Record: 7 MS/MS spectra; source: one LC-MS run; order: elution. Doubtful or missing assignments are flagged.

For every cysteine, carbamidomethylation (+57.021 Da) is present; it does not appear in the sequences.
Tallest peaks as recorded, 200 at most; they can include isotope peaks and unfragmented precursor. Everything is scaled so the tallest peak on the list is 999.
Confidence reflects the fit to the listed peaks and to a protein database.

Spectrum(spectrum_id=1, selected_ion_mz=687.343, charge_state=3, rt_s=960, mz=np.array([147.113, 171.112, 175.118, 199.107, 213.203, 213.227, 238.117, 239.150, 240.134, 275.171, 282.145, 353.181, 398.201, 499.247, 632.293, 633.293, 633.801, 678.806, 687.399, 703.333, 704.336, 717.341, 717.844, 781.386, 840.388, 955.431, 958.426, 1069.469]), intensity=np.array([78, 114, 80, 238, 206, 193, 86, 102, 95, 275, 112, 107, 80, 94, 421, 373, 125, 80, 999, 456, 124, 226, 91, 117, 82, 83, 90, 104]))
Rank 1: TPTAQKPAPVNN(deam)HAGGAGDGAK
Confidence: 0.55
Close rivals: TPTAQKPAPVN(deam)NHAGGAGDGAK (prob. 0.30)
The fragments leave the site open.
What each peak is, taking the likeliest candidate:
147.11: y1
171.11: a2
199.11: b2
275.17: y3
282.15: b3-18
353.18: b4-18
398.20: internal PTAQ
499.25: b5
632.29: y8
703.33: y9
704.34: y9 M+1
717.34: y16^2
717.84: y16^2 M+1
781.39: y17^2
840.39: y10
955.43: y11
1069.47: y12

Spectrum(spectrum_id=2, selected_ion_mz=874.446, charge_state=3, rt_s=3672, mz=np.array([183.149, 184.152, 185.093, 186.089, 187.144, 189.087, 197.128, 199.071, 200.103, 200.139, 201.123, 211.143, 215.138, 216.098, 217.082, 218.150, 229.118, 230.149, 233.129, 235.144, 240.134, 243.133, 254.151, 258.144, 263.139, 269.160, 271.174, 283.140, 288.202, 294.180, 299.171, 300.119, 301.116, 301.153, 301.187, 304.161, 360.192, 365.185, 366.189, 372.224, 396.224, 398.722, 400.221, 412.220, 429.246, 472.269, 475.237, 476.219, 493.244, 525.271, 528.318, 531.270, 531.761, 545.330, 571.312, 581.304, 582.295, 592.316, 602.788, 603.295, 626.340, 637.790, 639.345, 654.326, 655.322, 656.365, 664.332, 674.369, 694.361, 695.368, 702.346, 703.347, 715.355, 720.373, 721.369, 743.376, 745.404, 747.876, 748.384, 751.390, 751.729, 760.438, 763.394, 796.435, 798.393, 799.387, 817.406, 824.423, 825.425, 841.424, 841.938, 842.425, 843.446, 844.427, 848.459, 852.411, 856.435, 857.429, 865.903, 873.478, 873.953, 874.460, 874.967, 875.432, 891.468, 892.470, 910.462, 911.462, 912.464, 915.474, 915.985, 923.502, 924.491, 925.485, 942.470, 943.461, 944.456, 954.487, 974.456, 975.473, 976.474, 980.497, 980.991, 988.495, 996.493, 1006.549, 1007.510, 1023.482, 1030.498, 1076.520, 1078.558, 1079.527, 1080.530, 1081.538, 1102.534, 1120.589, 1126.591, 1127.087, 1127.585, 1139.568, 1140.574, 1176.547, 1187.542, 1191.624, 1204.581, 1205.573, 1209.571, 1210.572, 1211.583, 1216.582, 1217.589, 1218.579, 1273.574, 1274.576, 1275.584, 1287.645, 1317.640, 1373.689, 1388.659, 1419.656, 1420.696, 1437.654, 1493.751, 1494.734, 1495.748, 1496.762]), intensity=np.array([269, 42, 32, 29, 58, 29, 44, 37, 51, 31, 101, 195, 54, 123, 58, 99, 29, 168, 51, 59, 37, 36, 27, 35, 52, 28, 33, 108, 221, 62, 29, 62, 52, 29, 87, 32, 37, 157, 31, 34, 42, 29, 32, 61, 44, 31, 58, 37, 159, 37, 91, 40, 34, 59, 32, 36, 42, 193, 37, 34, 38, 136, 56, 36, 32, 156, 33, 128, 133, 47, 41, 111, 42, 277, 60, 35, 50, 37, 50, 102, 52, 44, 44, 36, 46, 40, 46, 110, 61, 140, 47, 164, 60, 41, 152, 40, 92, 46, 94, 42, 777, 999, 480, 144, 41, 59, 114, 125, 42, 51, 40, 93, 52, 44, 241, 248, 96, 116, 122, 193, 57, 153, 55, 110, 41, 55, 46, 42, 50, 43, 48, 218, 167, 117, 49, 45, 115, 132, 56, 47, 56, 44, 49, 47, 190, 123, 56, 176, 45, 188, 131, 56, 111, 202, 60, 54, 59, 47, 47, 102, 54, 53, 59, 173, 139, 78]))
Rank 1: TKTTLEAENTDLANDLK(carb)QVQM(ox)AK
Confidence: 0.90
Close rivals: none found
What each peak is:
200.14: y2-18
201.12: y2-17
218.15: y2
230.15: b2
299.17: internal LAN
301.12: internal AND
301.19: y3-64
365.19: y3
366.19: y3 M+1
400.22: internal DLK(carb)
429.25: y4-64
475.24: y4-18
476.22: y4-17
493.24: y4
545.33: b5
592.32: y5
602.79: b11^2
603.30: b11^2 M+1
656.37: b6-18
674.37: b6
703.35: y6-17
720.37: y6
745.40: b7
817.41: y14^2
856.44: b8-18
891.47: y7
942.47: b17-18^2
974.46: y17^2
988.50: b9
1030.50: y18-17^2
1102.53: y9-17
1187.54: b11-17
1204.58: b11
1216.58: y10-17
1217.59: y10-17 M+1
1287.65: y11-17
1317.64: b12

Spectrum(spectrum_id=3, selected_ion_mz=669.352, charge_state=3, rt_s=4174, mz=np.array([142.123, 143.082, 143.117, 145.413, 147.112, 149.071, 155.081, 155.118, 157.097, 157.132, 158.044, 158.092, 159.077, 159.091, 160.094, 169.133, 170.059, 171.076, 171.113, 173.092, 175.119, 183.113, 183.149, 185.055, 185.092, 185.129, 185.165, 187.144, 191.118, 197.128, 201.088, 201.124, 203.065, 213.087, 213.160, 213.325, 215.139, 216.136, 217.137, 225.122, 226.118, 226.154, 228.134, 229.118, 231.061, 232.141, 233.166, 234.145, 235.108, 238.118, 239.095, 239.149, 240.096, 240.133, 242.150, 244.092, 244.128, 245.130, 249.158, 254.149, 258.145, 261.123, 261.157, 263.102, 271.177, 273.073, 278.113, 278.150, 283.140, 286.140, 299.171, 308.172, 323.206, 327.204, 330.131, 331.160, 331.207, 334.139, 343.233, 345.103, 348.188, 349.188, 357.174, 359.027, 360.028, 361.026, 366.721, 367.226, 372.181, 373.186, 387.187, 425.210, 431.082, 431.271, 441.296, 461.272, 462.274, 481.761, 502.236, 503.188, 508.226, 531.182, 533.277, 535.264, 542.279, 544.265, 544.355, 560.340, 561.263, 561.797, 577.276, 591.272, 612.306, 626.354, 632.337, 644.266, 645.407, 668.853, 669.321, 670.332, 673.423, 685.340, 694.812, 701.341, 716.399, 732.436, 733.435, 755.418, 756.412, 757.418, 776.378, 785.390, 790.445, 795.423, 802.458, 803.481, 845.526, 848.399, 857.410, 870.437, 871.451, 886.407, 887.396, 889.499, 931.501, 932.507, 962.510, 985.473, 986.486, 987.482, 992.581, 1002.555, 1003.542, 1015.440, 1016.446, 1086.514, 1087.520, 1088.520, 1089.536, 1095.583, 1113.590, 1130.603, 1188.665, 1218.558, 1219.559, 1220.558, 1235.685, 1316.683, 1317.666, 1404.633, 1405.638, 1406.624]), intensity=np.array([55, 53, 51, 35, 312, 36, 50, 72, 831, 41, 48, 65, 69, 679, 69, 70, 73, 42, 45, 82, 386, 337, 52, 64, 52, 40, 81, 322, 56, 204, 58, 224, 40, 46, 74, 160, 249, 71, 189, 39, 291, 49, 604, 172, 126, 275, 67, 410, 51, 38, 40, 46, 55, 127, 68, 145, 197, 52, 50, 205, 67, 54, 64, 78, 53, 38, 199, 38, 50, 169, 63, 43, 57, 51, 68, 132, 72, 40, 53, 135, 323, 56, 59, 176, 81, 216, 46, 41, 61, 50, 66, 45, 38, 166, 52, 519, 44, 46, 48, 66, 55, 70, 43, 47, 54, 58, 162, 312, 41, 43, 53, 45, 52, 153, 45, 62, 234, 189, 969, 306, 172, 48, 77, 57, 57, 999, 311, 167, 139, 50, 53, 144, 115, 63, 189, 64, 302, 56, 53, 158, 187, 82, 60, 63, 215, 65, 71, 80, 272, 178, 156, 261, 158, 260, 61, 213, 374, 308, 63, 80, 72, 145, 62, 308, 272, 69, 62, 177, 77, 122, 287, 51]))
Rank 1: GVAAFDKWQAEELVLNSK with an M+1 precursor
Confidence: 0.99
Close rivals: none found
What each peak is:
147.11: y1
157.10: b2
159.09: imm. W
160.09: imm. W M+1
216.14: y2-18
228.13: b3
234.15: y2
242.15: internal VAA
271.18: a4
299.17: b4
327.20: internal VLN
330.13: internal AEE
331.16: y3-17
334.14: internal AFD
348.19: y3
349.19: y3 M+1
461.27: y4
462.27: y4 M+1
560.34: y5
561.26: b6
577.28: internal FDKW
673.42: y6
931.50: y8
932.51: y8 M+1
1002.56: y9
1130.60: y10
1316.68: y11

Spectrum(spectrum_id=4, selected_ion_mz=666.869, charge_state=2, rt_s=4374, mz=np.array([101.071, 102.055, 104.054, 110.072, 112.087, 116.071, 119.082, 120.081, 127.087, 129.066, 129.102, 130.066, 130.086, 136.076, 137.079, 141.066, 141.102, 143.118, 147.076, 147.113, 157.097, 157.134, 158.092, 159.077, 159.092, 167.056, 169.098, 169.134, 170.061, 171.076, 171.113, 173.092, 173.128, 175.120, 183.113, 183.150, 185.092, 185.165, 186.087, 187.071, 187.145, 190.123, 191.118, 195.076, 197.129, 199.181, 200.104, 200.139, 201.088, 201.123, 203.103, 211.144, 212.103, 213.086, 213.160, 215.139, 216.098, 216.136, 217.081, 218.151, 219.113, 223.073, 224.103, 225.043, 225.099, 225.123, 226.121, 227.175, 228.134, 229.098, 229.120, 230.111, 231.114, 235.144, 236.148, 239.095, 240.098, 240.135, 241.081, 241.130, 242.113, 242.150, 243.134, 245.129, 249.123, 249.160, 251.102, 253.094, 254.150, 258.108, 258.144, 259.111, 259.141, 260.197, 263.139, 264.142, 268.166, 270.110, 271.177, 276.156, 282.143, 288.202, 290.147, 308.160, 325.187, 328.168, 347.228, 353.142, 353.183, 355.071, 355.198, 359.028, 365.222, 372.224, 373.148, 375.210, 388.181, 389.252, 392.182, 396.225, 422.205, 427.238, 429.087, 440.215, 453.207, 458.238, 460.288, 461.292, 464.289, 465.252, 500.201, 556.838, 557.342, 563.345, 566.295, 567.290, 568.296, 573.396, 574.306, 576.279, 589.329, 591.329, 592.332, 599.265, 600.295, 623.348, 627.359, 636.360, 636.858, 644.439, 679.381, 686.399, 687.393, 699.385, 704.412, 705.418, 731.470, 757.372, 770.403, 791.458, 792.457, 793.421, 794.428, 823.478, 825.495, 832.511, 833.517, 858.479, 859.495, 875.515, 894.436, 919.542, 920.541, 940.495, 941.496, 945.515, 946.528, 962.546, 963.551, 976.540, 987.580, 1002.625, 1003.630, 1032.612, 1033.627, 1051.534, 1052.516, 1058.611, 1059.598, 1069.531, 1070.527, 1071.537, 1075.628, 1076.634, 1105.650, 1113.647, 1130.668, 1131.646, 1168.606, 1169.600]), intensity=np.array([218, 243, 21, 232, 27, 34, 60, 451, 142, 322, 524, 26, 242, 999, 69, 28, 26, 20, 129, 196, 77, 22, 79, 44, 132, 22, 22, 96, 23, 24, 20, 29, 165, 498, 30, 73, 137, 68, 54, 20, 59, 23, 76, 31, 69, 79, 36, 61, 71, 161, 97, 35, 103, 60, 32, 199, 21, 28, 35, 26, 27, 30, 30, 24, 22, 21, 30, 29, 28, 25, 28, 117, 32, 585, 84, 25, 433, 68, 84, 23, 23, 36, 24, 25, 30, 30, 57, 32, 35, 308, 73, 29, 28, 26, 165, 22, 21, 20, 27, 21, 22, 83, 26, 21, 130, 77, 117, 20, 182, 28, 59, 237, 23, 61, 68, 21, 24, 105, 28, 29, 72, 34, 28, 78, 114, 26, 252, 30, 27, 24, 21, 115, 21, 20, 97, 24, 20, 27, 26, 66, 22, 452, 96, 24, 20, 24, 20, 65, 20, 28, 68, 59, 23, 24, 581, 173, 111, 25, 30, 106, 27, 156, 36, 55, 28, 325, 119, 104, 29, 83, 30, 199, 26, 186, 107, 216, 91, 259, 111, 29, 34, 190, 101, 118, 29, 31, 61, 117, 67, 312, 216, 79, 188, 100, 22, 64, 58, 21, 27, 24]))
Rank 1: EQLSK(carb)LMATLR
Confidence: 0.90
Close rivals: none found
What each peak is:
101.07: imm. Q
102.06: a1
104.05: imm. M
112.09: imm. R-17
158.09: y1-17
175.12: y1
230.11: a2
231.11: a2 M+1
240.10: b2-18
241.08: b2-17
258.11: b2
259.11: b2 M+1
271.18: y2-17
288.20: y2
353.18: b3-18
372.22: y3-17
389.25: y3
440.22: b4-18
460.29: y4
461.29: y4 M+1
574.31: y5-17
591.33: y5
592.33: y5 M+1
686.40: y6-18
704.41: y6
705.42: y6 M+1
858.48: y7-17
875.52: y7
945.52: y8-17
962.55: y8
963.55: y8 M+1
1058.61: y9-17
1075.63: y9
1076.63: y9 M+1

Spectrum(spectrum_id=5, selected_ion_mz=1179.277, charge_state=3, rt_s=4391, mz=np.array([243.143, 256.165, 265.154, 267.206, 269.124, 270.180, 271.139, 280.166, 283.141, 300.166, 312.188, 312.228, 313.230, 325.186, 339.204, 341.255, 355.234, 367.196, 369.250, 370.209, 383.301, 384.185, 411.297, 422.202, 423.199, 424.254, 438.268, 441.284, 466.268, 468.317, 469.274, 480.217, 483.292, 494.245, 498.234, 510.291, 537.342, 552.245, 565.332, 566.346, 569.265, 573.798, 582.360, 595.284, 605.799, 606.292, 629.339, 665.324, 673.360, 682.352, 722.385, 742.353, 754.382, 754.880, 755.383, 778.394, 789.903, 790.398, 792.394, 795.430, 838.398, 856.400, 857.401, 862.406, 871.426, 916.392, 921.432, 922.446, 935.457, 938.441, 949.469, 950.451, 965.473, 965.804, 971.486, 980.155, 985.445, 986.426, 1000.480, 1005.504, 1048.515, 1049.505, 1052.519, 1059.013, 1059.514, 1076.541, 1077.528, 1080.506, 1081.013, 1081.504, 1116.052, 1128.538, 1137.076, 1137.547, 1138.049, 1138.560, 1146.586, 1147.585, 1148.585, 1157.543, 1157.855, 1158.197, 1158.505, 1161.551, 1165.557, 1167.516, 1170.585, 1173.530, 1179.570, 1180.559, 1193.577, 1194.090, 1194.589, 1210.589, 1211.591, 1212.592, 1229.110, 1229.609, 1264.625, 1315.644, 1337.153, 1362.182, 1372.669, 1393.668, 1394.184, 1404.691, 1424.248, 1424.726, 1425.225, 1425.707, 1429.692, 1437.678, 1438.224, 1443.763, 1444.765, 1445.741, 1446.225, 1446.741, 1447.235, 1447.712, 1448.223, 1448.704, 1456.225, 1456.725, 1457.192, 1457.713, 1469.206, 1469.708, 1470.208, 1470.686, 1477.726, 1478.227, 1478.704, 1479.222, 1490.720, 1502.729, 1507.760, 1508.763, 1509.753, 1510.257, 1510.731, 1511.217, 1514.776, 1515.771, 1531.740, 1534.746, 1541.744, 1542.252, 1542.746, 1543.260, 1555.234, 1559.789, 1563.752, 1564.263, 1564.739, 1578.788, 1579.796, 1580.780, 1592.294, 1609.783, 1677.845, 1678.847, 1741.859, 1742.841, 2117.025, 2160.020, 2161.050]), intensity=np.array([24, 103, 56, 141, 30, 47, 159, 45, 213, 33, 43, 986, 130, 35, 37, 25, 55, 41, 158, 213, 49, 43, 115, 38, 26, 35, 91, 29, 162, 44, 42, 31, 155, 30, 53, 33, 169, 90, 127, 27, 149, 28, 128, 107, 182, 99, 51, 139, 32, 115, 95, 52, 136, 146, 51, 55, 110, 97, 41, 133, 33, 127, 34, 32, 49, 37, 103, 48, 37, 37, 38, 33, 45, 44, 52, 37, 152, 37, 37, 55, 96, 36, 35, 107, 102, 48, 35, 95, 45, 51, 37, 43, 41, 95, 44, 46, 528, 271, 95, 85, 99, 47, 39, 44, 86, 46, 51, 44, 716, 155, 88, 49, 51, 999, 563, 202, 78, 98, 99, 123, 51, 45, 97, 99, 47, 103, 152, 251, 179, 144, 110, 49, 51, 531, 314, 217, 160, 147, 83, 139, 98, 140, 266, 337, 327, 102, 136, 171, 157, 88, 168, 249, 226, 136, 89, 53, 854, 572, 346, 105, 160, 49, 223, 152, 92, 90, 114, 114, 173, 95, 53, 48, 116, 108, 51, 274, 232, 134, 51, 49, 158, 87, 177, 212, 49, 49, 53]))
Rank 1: VIVVGNPANTNALICSK(carb)YAPSIPKENFTAM(ox)TR
Confidence: 0.80
Close rivals: none found
What each peak is:
256.17: internal VVG
269.12: internal GNP
271.14: internal VGN
283.14: internal NPA
312.23: b3
313.23: b3 M+1
369.25: internal IVVG
370.21: internal VVGN
383.30: a4
384.19: internal PANT
411.30: b4
422.20: internal SK(carb)Y
423.20: y3
468.32: b5
494.25: y4
565.33: b6-17
569.27: internal PANTNA
573.80: y10-64^2
582.36: b6
595.28: y5
605.80: y10^2
722.39: y13-64^2
742.35: y6
754.38: y13^2
754.88: y13^2 M+1
755.38: y13^2 M+2
789.90: y14^2
790.40: y14^2 M+1
792.39: y7-64
838.40: y7-18
856.40: y7
857.40: y7 M+1
871.43: y15^2
985.45: y8
1000.48: y17^2
1048.52: y18-64^2
1080.51: y18^2
1081.01: y18^2 M+1
1128.54: y19-17^2
1137.08: y19^2
1146.59: y10-64
1147.59: y10-64 M+1
1148.59: y10-64 M+2
1193.58: y20^2
1210.59: y10
1211.59: y10 M+1
1212.59: y10 M+2
1229.11: y21^2
1229.61: y21^2 M+1
1393.67: y24^2
1443.76: y13-64
1444.77: y13-64 M+1
1469.21: y26-17^2
1469.71: y26-17^2 M+1
1470.21: y26-17^2 M+2
1477.73: y26^2
1478.23: y26^2 M+1
1490.72: y13-17
1507.76: y13
1508.76: y13 M+1
1534.75: y27^2
1578.79: y14
1579.80: y14 M+1
1741.86: y15
2160.02: y18

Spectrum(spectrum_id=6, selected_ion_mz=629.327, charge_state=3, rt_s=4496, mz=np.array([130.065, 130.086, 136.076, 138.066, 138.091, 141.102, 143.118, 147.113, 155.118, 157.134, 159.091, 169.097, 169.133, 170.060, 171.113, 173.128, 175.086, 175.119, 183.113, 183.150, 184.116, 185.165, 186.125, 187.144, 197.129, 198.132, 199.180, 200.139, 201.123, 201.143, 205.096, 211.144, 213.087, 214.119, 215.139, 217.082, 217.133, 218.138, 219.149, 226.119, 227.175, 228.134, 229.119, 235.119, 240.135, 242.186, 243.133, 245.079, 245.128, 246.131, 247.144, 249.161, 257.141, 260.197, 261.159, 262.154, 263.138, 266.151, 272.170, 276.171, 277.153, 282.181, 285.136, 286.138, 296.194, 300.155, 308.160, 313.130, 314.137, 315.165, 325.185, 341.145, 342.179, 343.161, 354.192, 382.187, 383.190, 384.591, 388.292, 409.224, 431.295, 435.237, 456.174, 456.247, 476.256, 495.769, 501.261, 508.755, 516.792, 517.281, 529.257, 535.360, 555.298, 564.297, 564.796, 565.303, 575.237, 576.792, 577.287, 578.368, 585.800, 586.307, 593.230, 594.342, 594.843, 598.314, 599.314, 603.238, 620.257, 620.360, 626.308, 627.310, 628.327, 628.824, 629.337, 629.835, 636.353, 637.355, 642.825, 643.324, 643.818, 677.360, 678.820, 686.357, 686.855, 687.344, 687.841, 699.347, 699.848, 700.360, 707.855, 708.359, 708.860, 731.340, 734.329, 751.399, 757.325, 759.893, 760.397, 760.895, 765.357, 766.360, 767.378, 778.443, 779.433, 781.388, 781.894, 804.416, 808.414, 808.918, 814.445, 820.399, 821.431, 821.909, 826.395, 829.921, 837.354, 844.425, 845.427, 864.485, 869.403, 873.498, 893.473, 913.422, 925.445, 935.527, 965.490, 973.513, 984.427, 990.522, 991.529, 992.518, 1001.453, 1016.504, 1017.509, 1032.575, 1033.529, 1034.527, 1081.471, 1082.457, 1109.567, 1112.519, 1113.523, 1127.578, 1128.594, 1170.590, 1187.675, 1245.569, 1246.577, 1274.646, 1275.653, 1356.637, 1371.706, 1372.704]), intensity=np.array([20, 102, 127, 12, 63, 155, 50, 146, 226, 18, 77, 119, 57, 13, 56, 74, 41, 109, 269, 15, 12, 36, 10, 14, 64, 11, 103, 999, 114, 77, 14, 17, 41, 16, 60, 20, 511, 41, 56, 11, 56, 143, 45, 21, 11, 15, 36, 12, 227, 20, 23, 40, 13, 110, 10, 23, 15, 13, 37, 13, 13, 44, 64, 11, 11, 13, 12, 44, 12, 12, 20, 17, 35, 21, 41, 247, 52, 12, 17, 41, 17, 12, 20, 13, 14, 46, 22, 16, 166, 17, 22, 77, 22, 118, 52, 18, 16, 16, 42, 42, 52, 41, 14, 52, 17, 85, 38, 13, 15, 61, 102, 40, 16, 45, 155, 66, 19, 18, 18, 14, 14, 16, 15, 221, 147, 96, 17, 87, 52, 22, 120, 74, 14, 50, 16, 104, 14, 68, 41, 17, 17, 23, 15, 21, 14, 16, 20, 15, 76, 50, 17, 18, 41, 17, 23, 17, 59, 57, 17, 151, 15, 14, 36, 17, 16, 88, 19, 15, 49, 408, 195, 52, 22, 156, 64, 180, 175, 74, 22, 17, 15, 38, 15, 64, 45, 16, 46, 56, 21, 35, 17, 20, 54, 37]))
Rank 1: unassigned

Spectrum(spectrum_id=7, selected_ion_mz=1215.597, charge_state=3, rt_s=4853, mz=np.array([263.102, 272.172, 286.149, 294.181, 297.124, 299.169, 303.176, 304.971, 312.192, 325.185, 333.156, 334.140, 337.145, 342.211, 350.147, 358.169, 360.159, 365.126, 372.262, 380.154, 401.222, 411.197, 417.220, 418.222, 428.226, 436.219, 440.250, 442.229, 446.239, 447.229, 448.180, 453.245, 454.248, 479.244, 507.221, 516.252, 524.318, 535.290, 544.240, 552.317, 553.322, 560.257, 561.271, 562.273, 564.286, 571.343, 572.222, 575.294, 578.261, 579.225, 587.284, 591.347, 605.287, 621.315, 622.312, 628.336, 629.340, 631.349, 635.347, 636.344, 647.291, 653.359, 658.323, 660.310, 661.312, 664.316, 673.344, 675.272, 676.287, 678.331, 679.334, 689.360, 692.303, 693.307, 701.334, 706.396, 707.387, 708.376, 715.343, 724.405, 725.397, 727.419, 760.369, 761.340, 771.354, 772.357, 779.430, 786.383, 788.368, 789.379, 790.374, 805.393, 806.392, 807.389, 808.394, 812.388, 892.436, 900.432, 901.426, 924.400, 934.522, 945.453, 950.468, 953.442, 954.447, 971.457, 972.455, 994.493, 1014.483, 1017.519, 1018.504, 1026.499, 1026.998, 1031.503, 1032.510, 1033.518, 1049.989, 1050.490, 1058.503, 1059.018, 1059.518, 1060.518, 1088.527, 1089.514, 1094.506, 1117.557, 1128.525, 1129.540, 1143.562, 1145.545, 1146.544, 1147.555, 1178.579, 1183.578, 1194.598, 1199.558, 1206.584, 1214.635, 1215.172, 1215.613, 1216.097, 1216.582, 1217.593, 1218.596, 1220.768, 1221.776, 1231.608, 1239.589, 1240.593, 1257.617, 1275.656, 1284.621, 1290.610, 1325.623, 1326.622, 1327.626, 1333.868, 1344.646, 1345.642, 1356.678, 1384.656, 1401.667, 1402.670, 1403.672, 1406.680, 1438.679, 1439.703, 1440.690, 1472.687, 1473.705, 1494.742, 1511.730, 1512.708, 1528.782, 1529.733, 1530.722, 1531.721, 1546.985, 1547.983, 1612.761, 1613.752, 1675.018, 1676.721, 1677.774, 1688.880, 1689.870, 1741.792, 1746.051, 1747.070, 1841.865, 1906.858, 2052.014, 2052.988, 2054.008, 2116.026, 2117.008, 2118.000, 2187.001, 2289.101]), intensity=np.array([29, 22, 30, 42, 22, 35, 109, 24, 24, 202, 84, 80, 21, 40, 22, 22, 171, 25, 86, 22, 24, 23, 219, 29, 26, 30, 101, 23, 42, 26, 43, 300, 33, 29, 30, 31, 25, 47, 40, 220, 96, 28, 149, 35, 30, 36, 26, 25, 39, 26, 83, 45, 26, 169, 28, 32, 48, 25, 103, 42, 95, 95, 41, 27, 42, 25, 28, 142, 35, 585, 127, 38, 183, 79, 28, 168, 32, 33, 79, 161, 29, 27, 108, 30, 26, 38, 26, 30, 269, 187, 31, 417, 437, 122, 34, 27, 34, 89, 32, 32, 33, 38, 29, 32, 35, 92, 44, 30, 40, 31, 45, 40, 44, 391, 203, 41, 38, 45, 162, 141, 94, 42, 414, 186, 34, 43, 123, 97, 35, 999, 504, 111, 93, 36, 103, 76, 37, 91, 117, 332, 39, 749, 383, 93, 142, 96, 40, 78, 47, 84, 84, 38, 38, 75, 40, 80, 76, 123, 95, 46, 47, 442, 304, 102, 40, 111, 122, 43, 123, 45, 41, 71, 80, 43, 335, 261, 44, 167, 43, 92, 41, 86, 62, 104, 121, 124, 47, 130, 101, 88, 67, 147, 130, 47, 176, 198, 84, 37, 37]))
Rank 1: MLDFANIPNLQVTAPITQM(ox)GAGQAGGPQQGGFNQR with an M+1 precursor
Confidence: 0.98
Close rivals: none found
What each peak is:
263.10: internal DF
286.15: y2-17
294.18: internal PIT-18
299.17: internal ANI
303.18: y2
312.19: internal PIT
325.19: internal NIP
333.16: internal FAN
334.14: internal DFA
360.16: b3
411.20: internal GPQQ
417.22: y3
418.22: y3 M+1
440.25: internal PITQ
446.24: internal FANI
448.18: internal DFAN
453.25: internal PNLQ
454.25: internal PNLQ M+1
507.22: b4
516.25: y9^2
552.32: internal PNLQV
553.32: internal PNLQV M+1
560.26: b5-18
564.29: y4
578.26: b5
587.28: internal PITQM(ox)
621.32: y5
653.36: internal PNLQVT
661.31: y6-17
664.32: y13-17^2
675.27: b6-17
678.33: y6
679.33: y6 M+1
692.30: b6
693.31: b6 M+1
701.33: y14^2
788.37: b7-17
789.38: b7-17 M+1
805.39: b7
806.39: y7
807.39: y7 M+1
808.39: y7 M+2
953.44: y19^2
1014.48: y9-17
1026.50: y21-64^2
1027.00: y21-64^2 M+1
1031.50: y9
1032.51: y9 M+1
1033.52: y9 M+2
1049.99: y21-17^2
1050.49: y21-17^2 M+1
1058.50: y21^2
1088.53: y10
1128.53: y11-17
1145.55: y11
1146.54: y11 M+1
1147.56: y11 M+2
1199.56: y12-17
1257.62: b11
1327.63: y13-17
1344.65: y13
1345.64: y13 M+1
1356.68: b12
1384.66: y14-17
1401.67: y14
1402.67: y14 M+1
1403.67: y14 M+2
1472.69: y15
1511.73: b14-17
1512.71: y16-17
1528.78: b14
1529.73: y16
1612.76: y17-64
1613.75: y17-64 M+1
1841.87: y19-64
2052.01: y21-64
2116.03: y21
2187.00: y22

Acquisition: Taxonomy: Dreissena polymorpha. Protease for the digest: trypsin. The instrument in this experiment was Q Exactive.